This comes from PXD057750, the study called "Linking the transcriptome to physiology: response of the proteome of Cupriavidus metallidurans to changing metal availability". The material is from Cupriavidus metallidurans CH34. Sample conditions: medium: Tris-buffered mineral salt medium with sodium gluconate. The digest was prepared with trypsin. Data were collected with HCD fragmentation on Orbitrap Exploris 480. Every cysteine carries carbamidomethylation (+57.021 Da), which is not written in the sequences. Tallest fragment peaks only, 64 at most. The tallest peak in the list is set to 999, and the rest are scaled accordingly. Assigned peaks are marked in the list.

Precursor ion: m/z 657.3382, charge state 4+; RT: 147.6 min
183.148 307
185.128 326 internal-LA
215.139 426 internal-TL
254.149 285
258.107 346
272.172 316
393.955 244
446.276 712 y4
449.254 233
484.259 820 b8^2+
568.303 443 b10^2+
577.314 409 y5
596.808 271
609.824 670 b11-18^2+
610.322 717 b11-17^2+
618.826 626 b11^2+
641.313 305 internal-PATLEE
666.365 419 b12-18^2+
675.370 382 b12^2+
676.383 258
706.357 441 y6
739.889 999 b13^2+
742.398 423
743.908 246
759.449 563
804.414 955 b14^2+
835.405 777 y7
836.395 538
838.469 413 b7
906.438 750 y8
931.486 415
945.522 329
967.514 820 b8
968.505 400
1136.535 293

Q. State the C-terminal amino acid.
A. The residue is arginine (R).

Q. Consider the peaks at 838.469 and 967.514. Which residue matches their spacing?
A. The match is glutamate (E): gap 129.045, residue mass 129.043.

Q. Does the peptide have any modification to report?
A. No, none.

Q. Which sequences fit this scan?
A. RFGLNHIEPATLEELAEEMGLTR (prob. 0.99)

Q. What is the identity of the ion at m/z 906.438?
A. m/z 906.438 is identified as y8, representing the last 8 residues (AEEMGLTR), charge 1+.

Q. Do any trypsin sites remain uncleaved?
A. 1: after R1.

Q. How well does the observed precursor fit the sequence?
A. +0.6 ppm, based on a calculated m/z of 657.3378.